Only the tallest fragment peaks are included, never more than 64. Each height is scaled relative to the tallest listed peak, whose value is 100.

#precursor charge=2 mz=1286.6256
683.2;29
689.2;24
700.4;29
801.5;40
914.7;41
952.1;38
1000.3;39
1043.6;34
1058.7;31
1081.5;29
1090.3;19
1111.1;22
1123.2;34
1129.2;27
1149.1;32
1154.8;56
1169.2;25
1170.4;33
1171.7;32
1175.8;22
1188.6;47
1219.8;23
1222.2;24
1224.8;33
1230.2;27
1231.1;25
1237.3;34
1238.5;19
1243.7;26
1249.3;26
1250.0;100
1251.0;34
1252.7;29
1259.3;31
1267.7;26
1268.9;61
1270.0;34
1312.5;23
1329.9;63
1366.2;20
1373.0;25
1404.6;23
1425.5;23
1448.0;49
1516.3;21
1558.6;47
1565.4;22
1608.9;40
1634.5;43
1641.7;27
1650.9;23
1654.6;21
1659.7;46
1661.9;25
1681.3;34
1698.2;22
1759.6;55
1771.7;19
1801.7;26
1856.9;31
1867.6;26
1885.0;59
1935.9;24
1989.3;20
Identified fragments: 801.5 -> y7 | 914.7 -> y8 +L | 1170.4 -> y10 +QQ | 1558.6 -> y13 +C(cam)EV | 1659.7 -> y14 +T | 700.4 -> b7 | 1771.7 -> b16 | 1885.0 -> b17 +L | 1252.7 -> y11-NH3 | 683.2 -> b7-NH3
Best hit: NSAGQEINVTC(cam)EVQQLLGNNEVR
Posterior probability: 90%
Mods: carbamidomethylation on C11; Elemental formula: C104H174N34O40S; Monoisotopic mass: 2571.2347 Da; Precursor mass error: +0.7 ppm; Precursor neutral mass: 2571.237 Da; Order not fixed by the main ion series: N1-I7, N8-V9, C11-V13, G18-R23

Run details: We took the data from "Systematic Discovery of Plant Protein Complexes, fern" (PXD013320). Sample source (organism): Ceratopteris richardii. The sample: run type: fraction series; material: frond extract; extract: native extract, size exclusion chromatography. Proteolysis was carried out with trypsin. For these measurements the instrument was Orbitrap Fusion. Expect fragment mass errors of up to 0.5 m/z.